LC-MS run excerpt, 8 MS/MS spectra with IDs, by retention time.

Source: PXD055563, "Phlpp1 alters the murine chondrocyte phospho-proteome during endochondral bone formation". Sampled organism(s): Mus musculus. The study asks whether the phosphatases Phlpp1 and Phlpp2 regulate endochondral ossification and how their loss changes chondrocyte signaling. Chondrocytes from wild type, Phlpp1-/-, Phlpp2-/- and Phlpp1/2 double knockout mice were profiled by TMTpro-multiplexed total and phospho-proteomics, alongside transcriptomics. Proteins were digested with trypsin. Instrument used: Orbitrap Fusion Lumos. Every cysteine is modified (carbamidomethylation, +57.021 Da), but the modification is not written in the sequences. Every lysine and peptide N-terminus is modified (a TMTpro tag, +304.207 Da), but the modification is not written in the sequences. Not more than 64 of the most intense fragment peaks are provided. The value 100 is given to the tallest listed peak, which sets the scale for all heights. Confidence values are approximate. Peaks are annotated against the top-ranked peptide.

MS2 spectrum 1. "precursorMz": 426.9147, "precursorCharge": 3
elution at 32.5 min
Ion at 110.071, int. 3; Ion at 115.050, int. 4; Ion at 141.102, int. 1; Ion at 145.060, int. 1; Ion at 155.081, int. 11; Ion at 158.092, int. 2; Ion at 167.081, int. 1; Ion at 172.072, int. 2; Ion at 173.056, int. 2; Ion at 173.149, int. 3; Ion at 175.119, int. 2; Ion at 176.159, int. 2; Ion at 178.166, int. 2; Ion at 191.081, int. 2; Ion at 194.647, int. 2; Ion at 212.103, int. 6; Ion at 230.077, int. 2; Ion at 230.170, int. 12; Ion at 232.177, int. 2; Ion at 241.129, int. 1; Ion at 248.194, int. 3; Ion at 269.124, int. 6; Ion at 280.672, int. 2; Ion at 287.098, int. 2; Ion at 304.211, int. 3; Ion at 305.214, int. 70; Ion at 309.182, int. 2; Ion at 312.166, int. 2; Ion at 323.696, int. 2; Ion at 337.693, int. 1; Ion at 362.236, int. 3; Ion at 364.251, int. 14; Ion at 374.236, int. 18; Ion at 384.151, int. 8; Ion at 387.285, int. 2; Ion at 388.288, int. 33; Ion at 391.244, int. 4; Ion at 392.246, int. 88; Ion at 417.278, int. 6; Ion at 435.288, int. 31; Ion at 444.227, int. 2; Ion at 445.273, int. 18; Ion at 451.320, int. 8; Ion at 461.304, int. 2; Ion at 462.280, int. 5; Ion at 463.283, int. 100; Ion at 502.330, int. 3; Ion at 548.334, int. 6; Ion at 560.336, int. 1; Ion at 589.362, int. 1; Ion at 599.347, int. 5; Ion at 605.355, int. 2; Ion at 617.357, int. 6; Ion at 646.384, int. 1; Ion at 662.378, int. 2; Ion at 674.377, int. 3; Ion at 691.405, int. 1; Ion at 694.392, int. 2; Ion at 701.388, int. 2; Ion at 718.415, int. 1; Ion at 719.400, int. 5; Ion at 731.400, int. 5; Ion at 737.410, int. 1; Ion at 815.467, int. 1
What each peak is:
internal GG: 115.05
internal PG: 155.08
internal GGG: 172.07
internal PGG: 212.10
internal PGGG: 269.12
whole tag: 305.21
a_1: 364.25
b_1: 392.25
a_2: 435.29
b_2-H2O: 445.27
y_1: 451.32
b_2: 463.28
y_2: 548.33
b_3: 560.34
a_4: 589.36
b_4-H2O: 599.35
y_3: 605.36
b_4: 617.36
a_5: 646.38
y_4: 662.38
b_5: 674.38
y_5: 719.40
b_6: 731.40
Match: SAPGGGN(-nh3)K - high

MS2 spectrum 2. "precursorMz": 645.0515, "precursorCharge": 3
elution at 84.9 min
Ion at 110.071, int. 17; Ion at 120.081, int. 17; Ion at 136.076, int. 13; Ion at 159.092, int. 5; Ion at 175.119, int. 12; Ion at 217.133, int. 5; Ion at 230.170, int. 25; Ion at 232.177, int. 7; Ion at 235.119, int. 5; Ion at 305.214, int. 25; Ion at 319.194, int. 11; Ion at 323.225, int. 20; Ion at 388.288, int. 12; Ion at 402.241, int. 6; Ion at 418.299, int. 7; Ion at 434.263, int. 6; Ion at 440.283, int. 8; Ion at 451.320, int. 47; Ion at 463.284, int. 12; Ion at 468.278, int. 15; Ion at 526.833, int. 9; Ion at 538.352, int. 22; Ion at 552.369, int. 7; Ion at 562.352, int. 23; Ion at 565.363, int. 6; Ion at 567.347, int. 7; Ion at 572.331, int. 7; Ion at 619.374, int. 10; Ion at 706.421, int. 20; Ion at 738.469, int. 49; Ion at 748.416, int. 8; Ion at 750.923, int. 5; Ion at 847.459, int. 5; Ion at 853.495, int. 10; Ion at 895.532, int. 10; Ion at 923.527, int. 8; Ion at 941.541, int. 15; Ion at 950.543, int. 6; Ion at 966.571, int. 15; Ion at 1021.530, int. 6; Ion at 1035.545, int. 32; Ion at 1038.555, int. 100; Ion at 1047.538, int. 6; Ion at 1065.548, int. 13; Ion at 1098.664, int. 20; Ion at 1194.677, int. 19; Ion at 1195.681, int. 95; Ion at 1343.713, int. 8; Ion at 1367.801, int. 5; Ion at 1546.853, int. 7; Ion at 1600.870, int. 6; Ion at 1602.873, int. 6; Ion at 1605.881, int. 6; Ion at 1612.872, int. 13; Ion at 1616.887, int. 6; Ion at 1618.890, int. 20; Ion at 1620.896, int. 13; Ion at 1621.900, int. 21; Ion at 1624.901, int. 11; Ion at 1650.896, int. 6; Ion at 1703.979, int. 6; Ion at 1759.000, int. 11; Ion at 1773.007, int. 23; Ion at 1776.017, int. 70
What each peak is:
Imm-F: 120.08
Imm-Y: 136.08
whole tag: 305.21
b_4-NH3(2+): 402.24
a_1: 440.28
y_1: 451.32
b_1: 468.28
y_2: 538.35
b_2: 567.35
b_3-NH3: 706.42
y_4: 738.47
y_5: 853.50
b_5-NH3: 950.54
y_6: 966.57
b_7: 1195.68
Match: YVRPFLN(deam)SISK - very high

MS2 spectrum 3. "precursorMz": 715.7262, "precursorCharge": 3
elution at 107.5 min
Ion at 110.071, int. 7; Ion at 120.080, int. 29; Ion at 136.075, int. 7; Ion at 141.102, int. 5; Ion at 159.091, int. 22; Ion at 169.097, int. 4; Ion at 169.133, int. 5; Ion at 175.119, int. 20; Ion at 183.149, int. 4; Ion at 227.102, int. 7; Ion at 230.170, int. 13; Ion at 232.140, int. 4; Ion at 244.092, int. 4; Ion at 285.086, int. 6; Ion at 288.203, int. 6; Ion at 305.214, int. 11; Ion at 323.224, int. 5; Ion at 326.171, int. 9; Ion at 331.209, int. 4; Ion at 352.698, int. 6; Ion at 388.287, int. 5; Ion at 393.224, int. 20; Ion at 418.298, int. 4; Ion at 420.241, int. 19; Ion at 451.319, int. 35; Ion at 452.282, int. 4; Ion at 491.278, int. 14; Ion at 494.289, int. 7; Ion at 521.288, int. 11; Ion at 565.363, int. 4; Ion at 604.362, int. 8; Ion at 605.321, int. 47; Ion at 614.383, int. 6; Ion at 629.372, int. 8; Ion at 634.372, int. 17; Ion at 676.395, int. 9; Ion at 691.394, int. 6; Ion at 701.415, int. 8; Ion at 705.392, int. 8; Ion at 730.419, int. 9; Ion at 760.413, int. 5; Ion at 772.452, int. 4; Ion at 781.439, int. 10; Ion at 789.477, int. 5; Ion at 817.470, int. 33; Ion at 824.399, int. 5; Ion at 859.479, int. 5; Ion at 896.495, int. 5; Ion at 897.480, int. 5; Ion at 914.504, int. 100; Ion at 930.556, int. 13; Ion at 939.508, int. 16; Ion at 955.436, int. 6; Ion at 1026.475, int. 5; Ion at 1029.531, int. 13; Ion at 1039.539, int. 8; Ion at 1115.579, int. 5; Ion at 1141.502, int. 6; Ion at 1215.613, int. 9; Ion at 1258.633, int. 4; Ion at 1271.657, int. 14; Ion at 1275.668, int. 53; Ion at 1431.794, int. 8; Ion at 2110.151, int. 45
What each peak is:
Imm-W: 159.09
y_1: 175.12
y_2: 232.14
whole tag: 305.21
y_3: 331.21
b_1: 420.24
b_3: 605.32
y_6: 629.37
y_7: 730.42
a_5: 789.48
b_5: 817.47
y_9-H2O: 896.50
y_9-NH3: 897.48
y_9: 914.50
b_6: 930.56
y_10: 1029.53
y_11: 1215.61
Match: N(deam)GQVLLWDPSTGLQVGR - very high

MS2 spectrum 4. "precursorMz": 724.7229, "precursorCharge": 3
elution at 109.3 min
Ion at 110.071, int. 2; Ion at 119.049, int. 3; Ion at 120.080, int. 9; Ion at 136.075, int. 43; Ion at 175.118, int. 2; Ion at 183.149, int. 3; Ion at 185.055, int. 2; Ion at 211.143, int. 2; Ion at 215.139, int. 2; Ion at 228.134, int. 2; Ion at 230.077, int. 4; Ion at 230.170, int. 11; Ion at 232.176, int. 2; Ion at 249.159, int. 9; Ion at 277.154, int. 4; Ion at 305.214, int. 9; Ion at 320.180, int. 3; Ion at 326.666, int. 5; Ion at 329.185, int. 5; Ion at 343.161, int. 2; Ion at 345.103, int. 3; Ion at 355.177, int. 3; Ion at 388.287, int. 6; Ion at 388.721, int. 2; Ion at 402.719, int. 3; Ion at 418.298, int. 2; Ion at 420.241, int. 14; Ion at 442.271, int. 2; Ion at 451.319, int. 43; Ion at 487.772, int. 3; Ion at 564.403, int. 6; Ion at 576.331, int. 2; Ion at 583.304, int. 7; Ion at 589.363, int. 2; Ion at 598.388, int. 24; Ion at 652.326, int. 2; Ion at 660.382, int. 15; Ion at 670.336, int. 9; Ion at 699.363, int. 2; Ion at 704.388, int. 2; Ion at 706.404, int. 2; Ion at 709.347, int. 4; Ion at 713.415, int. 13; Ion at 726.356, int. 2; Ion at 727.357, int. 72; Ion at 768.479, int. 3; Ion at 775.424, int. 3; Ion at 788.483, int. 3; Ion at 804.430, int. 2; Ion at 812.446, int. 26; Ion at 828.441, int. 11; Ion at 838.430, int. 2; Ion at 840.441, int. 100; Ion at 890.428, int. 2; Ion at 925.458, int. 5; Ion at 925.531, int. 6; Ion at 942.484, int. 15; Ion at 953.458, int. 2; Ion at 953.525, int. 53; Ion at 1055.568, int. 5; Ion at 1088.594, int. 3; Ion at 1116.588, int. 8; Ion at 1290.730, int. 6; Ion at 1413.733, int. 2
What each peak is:
Imm-F: 120.08
Imm-Y: 136.08
internal LN: 228.13
internal ND: 230.08
internal LY-CO: 249.16
internal LY: 277.15
whole tag: 305.21
internal LND: 343.16
internal NDD: 345.10
b_1: 420.24
y_1: 451.32
b_2: 583.30
y_2: 598.39
b_3-H2O: 652.33
b_3: 670.34
a_4: 699.36
b_4-H2O: 709.35
y_3: 713.42
b_4: 727.36
a_5: 812.45
y_4: 828.44
b_5: 840.44
y_5-NH3: 925.46
a_6: 925.53
y_5: 942.48
b_6: 953.53
y_6: 1055.57
a_7: 1088.59
b_7: 1116.59
Match: DYSGLLYLNDDFK via the M+1 peak - very high

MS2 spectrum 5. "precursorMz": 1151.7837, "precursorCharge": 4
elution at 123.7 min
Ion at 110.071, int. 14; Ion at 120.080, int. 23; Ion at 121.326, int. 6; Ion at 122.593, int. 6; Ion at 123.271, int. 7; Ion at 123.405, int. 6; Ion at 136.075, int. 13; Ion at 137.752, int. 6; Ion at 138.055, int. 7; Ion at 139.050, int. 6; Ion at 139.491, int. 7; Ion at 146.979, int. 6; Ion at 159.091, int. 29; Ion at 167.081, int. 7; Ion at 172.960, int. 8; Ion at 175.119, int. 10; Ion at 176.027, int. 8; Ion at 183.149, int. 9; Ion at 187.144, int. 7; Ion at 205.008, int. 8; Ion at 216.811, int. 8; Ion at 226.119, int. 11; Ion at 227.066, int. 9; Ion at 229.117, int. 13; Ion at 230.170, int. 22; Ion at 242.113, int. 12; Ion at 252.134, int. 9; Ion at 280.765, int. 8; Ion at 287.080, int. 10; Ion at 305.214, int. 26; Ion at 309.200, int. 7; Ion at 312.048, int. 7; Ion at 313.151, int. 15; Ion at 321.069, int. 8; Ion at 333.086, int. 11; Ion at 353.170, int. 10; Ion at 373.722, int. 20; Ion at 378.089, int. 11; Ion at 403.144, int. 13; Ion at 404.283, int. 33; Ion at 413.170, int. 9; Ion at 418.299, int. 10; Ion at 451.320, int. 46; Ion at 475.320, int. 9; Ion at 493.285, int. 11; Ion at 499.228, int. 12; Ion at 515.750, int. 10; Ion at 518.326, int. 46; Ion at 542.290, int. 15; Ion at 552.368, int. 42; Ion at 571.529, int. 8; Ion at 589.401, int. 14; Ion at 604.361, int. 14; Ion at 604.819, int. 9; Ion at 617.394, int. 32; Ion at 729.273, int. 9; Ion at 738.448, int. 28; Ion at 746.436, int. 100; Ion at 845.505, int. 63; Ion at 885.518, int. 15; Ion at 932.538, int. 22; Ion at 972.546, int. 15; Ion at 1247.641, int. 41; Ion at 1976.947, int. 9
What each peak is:
Imm-F: 120.08
Imm-Y: 136.08
Imm-W: 159.09
internal VE: 229.12
internal PSG: 242.11
whole tag: 305.21
internal PSGA: 313.15
internal CC: 321.07
internal CGD: 333.09
internal CCG: 378.09
internal SAED: 403.14
b_1: 404.28
y_1: 451.32
internal PSGAW: 499.23
b_2: 518.33
y_2: 552.37
a_3: 589.40
b_3: 617.39
y_3: 738.45
b_4: 746.44
b_5: 845.51
y_4: 885.52
b_6: 932.54
y_5: 972.55
b_9: 1247.64
Match: VNVEVSAEDLLTCCGIQCGDGCN(deam)GGYPSGAWSFWTK - high

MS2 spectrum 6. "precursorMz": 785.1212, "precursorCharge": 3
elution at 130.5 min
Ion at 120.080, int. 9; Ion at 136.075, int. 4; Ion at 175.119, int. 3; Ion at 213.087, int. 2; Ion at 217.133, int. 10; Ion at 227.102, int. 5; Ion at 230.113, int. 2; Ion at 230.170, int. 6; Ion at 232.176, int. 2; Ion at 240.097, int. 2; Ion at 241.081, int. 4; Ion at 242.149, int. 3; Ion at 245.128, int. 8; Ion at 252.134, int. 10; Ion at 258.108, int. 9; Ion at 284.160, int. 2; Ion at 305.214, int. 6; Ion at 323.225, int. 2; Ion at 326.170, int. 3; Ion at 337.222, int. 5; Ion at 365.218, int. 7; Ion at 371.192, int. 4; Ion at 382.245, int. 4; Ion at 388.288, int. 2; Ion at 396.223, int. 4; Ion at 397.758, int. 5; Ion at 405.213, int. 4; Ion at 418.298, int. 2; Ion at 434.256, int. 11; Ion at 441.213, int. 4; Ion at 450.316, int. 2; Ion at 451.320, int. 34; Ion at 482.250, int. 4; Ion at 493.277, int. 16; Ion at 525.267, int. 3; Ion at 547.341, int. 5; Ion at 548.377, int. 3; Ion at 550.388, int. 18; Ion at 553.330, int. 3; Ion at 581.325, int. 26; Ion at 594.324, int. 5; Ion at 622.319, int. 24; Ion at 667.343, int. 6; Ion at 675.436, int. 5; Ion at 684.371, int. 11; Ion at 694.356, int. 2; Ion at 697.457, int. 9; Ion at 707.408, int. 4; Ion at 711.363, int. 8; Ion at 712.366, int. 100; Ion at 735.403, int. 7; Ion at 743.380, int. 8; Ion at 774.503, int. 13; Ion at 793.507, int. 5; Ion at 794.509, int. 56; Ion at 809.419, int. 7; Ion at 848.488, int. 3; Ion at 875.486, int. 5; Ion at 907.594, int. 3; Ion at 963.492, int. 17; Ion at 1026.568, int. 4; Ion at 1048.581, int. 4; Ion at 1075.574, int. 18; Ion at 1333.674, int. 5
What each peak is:
Imm-F: 120.08
internal PF-CO: 217.13
internal QE-CO: 230.11
internal QE-H2O: 240.10
internal LQ: 242.15
internal PF: 245.13
internal PPG: 252.13
internal QE: 258.11
whole tag: 305.21
internal PPGL: 365.22
internal LQE: 371.19
internal PGLQ: 396.22
y_4(2+): 397.76
b_1: 434.26
y_1: 451.32
internal PPGLQ: 493.28
internal PGLQE: 525.27
y_2: 550.39
a_2: 553.33
b_2: 581.33
internal PPGLQE: 622.32
a_3: 684.37
b_3-H2O: 694.36
y_3: 697.46
b_3: 712.37
y_4: 794.51
b_4: 809.42
y_5: 907.59
b_6: 963.49
b_9: 1333.67
Match: EFMPPGLQELIPFVK - very high

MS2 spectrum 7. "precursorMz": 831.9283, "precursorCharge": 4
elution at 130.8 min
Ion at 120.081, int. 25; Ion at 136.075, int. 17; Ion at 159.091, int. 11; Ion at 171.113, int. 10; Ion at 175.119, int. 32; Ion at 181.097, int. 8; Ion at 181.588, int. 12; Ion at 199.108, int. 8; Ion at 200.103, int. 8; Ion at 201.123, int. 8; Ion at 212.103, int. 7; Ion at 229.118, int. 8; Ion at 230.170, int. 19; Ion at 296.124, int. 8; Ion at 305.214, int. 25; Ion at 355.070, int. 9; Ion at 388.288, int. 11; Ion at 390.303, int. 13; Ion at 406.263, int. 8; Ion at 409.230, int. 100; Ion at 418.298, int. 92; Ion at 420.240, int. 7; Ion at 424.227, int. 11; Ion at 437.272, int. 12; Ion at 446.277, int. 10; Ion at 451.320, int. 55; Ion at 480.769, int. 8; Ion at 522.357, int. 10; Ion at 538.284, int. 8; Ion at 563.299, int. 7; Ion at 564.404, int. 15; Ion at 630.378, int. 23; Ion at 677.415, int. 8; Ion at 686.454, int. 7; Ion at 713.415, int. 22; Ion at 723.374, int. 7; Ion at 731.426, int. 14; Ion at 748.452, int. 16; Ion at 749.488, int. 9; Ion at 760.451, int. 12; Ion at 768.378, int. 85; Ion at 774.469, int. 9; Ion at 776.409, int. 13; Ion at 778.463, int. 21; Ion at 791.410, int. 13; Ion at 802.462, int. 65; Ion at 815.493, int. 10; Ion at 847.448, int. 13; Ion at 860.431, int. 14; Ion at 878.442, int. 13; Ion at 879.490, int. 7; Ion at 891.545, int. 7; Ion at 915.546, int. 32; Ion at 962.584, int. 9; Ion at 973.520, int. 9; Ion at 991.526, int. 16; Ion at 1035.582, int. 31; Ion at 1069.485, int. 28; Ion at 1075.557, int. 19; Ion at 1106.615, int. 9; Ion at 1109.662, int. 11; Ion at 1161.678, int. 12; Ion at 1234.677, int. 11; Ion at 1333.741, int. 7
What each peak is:
Imm-F: 120.08
Imm-W: 159.09
internal AV: 171.11
y_1: 175.12
internal PT-H2O: 181.10
internal PT: 199.11
internal DL-CO: 201.12
internal DL: 229.12
whole tag: 305.21
a_1: 390.30
y_3: 409.23
b_1: 418.30
b_3: 630.38
b_4-H2O: 713.42
b_4: 731.43
y_6: 768.38
a_5: 774.47
b_5: 802.46
b_6: 915.55
y_8: 1069.49
Match: LPDTALPTLQN(deam)GTAVMDLVWDPFDPHR - high

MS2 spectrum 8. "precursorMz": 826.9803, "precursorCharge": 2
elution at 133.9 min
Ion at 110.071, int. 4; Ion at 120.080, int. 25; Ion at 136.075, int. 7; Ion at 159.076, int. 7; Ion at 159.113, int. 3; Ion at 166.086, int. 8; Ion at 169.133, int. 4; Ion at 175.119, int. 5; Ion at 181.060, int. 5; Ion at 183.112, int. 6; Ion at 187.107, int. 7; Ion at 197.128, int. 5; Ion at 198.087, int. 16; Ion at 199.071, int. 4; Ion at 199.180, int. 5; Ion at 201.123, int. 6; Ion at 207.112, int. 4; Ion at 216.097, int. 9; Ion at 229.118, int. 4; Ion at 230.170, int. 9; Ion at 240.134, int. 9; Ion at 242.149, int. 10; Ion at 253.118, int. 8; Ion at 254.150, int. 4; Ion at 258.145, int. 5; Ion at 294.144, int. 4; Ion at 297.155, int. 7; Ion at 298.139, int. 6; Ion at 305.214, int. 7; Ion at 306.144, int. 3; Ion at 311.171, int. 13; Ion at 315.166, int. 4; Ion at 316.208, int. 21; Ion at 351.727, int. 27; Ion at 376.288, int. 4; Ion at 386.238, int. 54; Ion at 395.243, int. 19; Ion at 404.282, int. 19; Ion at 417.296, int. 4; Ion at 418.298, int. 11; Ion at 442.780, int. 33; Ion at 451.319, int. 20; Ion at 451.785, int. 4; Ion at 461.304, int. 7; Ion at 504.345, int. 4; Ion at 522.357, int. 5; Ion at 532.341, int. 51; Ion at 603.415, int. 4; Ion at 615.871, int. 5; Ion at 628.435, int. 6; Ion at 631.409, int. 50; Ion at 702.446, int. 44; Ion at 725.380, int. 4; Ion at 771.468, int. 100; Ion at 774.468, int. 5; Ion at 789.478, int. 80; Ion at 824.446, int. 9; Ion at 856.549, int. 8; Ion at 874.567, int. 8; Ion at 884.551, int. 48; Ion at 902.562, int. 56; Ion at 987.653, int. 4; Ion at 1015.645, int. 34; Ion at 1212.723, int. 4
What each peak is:
Imm-F: 120.08
internal AS: 159.08
internal SV-CO: 159.11
y_1: 166.09
internal SL-H2O: 183.11
internal SV: 187.11
internal QS-H2O: 198.09
internal SL: 201.12
internal QS: 216.10
internal VAS-H2O: 240.13
internal IQ: 242.15
y_2: 253.12
internal VAS: 258.15
internal QSV-H2O: 297.16
whole tag: 305.21
y_3-H2O: 306.14
internal QSV: 315.17
a_1: 376.29
b_1: 404.28
b_2: 461.30
a_3: 504.35
b_3: 532.34
a_4: 603.42
b_4: 631.41
b_5: 702.45
b_6-H2O: 771.47
b_6: 789.48
a_7: 874.57
b_7-H2O: 884.55
b_7: 902.56
a_8: 987.65
b_8: 1015.65
b_10-H2O: 1212.72
Match: VGAVASLIQSVASF - very high